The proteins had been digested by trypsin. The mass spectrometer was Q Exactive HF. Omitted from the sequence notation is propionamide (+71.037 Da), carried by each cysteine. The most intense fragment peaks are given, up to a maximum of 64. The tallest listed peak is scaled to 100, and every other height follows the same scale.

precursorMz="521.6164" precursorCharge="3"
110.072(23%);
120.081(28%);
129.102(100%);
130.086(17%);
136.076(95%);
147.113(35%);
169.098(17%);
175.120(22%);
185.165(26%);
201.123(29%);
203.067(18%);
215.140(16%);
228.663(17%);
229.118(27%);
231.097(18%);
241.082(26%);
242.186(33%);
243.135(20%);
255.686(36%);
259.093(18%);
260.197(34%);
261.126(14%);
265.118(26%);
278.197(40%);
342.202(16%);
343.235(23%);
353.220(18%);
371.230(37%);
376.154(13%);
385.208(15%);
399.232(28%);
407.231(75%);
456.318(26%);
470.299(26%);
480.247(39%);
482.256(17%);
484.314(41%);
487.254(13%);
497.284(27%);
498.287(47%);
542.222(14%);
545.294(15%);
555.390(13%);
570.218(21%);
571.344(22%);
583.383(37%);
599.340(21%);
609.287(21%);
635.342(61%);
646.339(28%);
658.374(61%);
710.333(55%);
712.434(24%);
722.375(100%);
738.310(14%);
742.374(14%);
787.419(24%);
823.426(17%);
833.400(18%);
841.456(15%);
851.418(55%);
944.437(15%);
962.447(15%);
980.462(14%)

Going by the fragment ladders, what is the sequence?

The precursor, m/z 521.6164 with charge state 3+, has neutral mass 1561.827 Da.

y series, C-terminal residue first, counted from water plus a proton (19.018):
y1 147.113: +128.095 = K
y2 260.197: +113.084 = L/I
y3 407.231: +147.034 = M(+15.99)
y5 635.342: +228.111 = a mass that would fit D + L/I, or E + V, or M + P
y6 722.375: +87.033 = S
y7 851.418: +129.043 = E
y8 980.462: +129.044 = E
Difference between MH+ and the last y ion: 582.37 = unidentified residues

The b series goes from the N-terminus, and its starting value is a proton (1.007):
b2 242.186: +241.179 = a mass that would fit K + L/I
b3 371.230: +129.044 = E
b4 484.314: +113.084 = L/I
b5 583.383: +99.069 = V

Putting the steps together: [241.179]ELVEES[228.111]M[+15.9949]LK. This is not a full sequence. Each L may be isoleucine.

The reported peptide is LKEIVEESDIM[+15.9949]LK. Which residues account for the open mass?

Gap 241.179 -> LK (241.179)
Gap 228.111 -> DI (228.111)
Its calculated mass is 1561.827 Da, and the precursor gives 1561.827.

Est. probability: 99%
Annotated peaks: 129.102 [y1-H2O+]; 130.086 [y1-NH3+]; 147.113 [y1+]; 242.186 [b2+]; 260.197 [y2+]; 342.202 [internal EIV]; 343.235 [a3+]; 353.220 [b3-H2O+]; 371.230 [b3+]; 376.154 [internal DIM[+15.9949]]; 407.231 [y3+]; 456.318 [a4+]; 470.299 [internal KEIV]; 484.314 [b4+]; 555.390 [a5+]; 571.344 [y5-CH4SO+]; 583.383 [b5+]; 635.342 [y5+]; 658.374 [y6-CH4SO+]; 722.375 [y6+]; 787.419 [y7-CH4SO+]; 833.400 [y7-H2O+]; 851.418 [y7+]; 962.447 [y8-H2O+]; 980.462 [y8+]